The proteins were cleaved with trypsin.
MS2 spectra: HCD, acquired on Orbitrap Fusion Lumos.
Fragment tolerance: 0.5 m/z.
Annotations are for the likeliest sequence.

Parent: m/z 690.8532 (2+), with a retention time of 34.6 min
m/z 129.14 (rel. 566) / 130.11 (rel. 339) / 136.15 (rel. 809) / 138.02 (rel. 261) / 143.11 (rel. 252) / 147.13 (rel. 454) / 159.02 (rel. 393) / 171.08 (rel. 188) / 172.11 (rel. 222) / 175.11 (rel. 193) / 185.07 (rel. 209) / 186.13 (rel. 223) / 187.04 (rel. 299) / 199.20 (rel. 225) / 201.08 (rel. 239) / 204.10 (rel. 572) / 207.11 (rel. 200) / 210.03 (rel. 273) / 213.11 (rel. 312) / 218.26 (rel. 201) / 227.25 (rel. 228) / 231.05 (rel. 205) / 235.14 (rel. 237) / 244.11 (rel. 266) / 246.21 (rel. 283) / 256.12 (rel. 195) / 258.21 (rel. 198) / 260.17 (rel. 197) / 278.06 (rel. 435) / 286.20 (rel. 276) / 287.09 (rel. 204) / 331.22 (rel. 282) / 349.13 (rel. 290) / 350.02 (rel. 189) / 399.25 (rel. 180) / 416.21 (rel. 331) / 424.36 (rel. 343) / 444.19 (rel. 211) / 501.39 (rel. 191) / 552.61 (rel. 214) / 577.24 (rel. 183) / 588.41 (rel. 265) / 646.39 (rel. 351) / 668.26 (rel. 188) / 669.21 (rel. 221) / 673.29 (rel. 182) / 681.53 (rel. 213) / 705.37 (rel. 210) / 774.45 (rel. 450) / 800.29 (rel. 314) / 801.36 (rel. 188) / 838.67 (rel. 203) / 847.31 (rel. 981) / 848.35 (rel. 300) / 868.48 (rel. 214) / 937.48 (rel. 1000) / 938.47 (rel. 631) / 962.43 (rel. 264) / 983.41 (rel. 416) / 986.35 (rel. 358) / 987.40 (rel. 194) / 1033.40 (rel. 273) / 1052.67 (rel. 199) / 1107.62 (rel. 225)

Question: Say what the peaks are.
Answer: y1 +K = 147.13, y2 +V = 246.21, y6 = 646.39, y7 +Q = 774.45, y8 +Y = 937.48, y10 +GL = 1107.62, b2 +AS = 159.02, b4 +DG = 331.22, b5 +L = 444.19, y1-H2O = 129.14, b3-H2O = 256.12, a5 = 416.21, immonium Y = 136.15, y8 M+1 = 938.47

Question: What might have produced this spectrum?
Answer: ASDGLYQDTALVK
Confidence: 99%

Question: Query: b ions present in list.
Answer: b2, b4 and b5.